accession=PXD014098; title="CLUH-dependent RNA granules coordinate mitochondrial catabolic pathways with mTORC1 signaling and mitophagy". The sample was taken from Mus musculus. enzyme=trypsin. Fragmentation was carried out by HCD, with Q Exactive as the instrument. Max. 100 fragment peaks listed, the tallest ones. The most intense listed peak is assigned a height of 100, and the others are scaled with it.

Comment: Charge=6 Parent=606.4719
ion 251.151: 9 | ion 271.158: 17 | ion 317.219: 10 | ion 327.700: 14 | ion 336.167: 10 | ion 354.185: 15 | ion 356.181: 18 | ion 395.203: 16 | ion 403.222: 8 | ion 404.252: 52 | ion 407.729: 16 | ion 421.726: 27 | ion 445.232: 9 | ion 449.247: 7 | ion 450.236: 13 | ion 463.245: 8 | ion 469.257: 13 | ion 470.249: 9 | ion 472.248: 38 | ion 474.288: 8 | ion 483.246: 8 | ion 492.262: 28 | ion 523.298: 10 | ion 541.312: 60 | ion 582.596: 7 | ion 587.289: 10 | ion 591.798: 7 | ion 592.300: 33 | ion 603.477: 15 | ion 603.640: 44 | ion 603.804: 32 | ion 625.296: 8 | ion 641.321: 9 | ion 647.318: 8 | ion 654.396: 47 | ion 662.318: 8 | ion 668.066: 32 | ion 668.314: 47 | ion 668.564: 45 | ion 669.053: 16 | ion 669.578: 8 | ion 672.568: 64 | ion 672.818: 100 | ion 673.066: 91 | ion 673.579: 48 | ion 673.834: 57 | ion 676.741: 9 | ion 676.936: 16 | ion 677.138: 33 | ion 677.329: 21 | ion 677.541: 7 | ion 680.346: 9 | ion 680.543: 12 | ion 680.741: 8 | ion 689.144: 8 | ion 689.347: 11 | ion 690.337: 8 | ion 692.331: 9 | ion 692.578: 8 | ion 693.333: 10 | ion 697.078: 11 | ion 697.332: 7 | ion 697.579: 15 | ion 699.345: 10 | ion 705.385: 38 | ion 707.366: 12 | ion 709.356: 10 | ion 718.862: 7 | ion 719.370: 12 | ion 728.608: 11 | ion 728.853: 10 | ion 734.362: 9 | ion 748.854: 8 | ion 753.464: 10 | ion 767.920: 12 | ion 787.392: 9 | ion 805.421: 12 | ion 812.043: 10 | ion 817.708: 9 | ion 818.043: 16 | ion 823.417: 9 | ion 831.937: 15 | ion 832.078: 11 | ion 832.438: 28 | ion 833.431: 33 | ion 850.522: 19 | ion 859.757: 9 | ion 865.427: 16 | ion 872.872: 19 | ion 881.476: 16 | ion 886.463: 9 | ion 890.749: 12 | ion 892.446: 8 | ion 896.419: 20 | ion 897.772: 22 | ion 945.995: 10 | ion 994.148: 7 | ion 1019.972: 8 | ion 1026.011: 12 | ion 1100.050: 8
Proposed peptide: HVHAFIHTPTGTHFC[+57.0215]EVEQMRNGPPVIHSGIK [99%]
PTMs: carbamidomethylation on C15; Calculated mass: 3632.7881 Da; Protein match: Uricase (Uox, P25688)
Identified fragments: 271.158 = y5²⁺, 317.219 = y3, 327.700 = y6²⁺, 336.167 = int HTP, 356.181 = b3-H2O, 395.203 = int IHSG, 404.252 = y4, 421.726 = b7²⁺, 445.232 = b4, 463.245 = b8-H2O²⁺, 469.257 = y13³⁺, 472.248 = b8²⁺, 474.288 = y9²⁺, 523.298 = y5-H2O, 541.312 = y5, 592.300 = b5, 603.477 = parent-H2O⁶⁺, 603.640 = parent-NH3⁶⁺, 603.804 = parent-NH3⁶⁺ isotope, 641.321 = b12-H2O²⁺, 654.396 = y6, 705.385 = b6, 718.862 = b13²⁺, 719.370 = b13²⁺ isotope, 753.464 = y7, 823.417 = y15-NH3²⁺, 831.937 = y15²⁺, 832.438 = y15²⁺ isotope, 850.522 = y8, 865.427 = y23³⁺, 881.476 = y16²⁺, 896.419 = b23³⁺, 897.772 = y24³⁺, 945.995 = y17²⁺, 994.148 = b26³⁺, 1026.011 = y18²⁺